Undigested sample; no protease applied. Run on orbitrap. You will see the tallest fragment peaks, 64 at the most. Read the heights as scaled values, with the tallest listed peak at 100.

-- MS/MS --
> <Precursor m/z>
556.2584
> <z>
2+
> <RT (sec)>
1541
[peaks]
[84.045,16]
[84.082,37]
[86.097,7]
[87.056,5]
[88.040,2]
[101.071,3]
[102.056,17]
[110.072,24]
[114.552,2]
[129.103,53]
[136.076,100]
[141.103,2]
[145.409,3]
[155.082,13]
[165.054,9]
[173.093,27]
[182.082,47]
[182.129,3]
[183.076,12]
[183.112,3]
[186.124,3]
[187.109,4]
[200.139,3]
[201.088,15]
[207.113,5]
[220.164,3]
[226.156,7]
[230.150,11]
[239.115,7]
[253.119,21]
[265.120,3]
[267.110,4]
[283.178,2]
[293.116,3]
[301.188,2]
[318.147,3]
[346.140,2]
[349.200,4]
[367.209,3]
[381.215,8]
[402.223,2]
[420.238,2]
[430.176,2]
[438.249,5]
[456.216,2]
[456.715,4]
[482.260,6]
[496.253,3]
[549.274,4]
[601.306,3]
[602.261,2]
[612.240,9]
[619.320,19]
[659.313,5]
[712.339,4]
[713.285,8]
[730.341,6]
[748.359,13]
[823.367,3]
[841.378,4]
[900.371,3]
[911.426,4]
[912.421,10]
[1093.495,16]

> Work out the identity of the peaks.
y1 (182.082), y2 (253.119), y3 (381.215), y4 (482.260), y5 (619.320), y6 (748.359), y7 (911.426), y7(2+) (456.216), b2 (201.088), y5-18 (601.306), y6-18 (730.341), b2-18 (183.076), b3-18 (346.140), b5-18 (612.240), b6-18 (713.285), b7-18 (841.378), b8-18 (912.421), b8-18(2+) (456.715), a1 (102.056), a2 (173.093), internal KA (200.139), internal TK (230.150), internal HT (239.115), internal YE-28 (265.120), internal EH (267.110), internal TKA-18 (283.178), internal YE (293.116), internal TKA (301.188), internal HTK-18 (349.200), internal HTK (367.209), internal HTKA (438.249), internal EHTK (496.253), E-18 immonium (84.045), K-17 immonium (84.082), H immonium (110.072), Y immonium (136.076)

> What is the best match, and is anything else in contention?
EAYEHTKAY
Match probability: 99%